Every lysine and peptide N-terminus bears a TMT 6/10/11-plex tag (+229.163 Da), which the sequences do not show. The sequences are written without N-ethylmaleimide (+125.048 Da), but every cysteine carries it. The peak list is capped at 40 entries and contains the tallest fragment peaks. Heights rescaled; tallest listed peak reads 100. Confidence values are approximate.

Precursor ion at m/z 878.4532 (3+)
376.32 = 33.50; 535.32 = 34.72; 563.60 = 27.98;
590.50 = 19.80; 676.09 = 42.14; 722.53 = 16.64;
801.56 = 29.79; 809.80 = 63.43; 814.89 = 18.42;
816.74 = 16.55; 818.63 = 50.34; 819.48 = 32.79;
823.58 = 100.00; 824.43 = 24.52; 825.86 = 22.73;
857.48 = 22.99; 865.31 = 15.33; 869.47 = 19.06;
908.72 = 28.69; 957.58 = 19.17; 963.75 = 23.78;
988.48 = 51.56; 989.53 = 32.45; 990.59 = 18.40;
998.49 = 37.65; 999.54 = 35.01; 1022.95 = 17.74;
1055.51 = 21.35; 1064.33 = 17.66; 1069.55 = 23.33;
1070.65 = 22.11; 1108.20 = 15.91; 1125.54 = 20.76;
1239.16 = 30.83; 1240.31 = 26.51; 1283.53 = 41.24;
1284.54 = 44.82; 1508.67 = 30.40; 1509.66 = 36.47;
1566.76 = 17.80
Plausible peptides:
#1 TLMFFEGCPQHLGCTIK	near certain, 99%
Molecular formula: C114[13C]8H187N25[15N]2O31S3
Theoretical neutral mass: 2632.3258 Da
Error: +4.6 ppm
Cleavages seen: 9 of 16
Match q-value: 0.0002
Protein match: 1-phosphatidylinositol 3-phosphate 5-kinase (Pikfyve, Q9Z1T6)
Species: Mus musculus
Precursor neutral mass: 2632.338 Da
Stretches of unproven order: T1-F5, P9-Q10, L12-G13, T15-I16
Annotation: 376.32 -> y1, 590.50 -> y3, 988.48 -> y6, 1125.54 -> y7, 563.60 -> y7(2+), 676.09 -> y9(2+), 818.63 -> y11(2+), 869.47 -> b5, 998.49 -> b6, 1055.51 -> b7, 1283.53 -> b8, 1508.67 -> b10, 823.58 -> b11(2+), 908.72 -> b13(2+), 1022.95 -> b14(2+), 857.48 -> y5-H2O, 989.53 -> y6 M+1

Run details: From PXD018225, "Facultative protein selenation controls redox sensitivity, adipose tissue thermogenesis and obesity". Sample origin: Mus musculus. Enzyme: trypsin. The spectra come from LTQ Orbitrap Velos, and fragmentation was by CID. MS2 resolution: low (0.5 m/z tolerance).